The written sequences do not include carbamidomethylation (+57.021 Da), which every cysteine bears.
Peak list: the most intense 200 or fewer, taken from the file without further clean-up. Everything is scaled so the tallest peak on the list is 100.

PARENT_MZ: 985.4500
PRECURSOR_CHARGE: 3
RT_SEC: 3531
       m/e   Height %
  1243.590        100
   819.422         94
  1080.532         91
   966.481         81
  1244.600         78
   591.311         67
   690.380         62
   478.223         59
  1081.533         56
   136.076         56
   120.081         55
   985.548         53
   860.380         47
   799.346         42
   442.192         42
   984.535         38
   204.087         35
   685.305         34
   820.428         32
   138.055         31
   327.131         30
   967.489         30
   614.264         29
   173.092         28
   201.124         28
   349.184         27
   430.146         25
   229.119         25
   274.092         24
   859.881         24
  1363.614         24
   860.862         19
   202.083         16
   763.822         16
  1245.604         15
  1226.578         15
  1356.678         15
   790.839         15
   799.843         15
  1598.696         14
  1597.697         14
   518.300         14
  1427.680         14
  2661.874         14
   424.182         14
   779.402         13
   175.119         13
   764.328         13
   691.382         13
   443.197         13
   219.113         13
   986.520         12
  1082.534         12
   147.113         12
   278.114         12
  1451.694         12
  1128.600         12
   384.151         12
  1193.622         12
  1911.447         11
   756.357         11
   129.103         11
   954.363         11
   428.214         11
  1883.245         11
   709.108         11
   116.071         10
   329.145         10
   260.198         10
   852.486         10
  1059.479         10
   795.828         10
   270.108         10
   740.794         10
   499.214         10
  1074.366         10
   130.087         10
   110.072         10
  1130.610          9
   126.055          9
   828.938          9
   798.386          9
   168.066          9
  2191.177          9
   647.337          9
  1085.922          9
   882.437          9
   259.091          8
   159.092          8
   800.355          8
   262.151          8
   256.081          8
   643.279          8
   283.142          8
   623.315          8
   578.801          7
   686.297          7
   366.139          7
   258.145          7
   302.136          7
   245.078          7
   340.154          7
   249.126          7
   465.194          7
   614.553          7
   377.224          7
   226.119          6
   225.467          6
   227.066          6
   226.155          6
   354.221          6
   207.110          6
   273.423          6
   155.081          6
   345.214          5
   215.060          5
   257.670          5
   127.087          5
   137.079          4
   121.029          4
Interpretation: VEDENDNHPVFTEAIYNFEVLESSR via the M+1 peak - favoured
Precursor neutral mass: 2953.328 Da (M+1 peak)
Peak identities: 175.119 y1+; 262.151 y2+; 349.184 y3+; 478.223 y4+; 591.311 y5+; 690.380 y6+; 819.422 y7+; 966.481 y8+; 1080.532 y9+; 1243.590 y10+; 1356.678 y11+; 229.119 b2+; 763.822 b13++; 799.346 b14++; 1226.578 y10-NH3+; 790.839 b14-NH3++; 201.124 a2+; 227.066 int. ED-H2O; 245.078 int. ED; 249.126 int. FT; 278.114 int. YN; 302.136 int. TEA; 110.072 imm. H; 120.081 imm. F; 136.076 imm. Y; 137.079 imm. Y iso1; 691.382 y6+ iso1; 764.328 b13++ iso1; 799.843 b14++ iso1; 820.428 y7+ iso1; 967.489 y8+ iso1; 1081.533 y9+ iso1; 1082.534 y9+ iso2; 1244.600 y10+ iso1; 1245.604 y10+ iso2

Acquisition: organism=Homo sapiens. The proteins had been digested by trypsin. Fragmentation | HCD.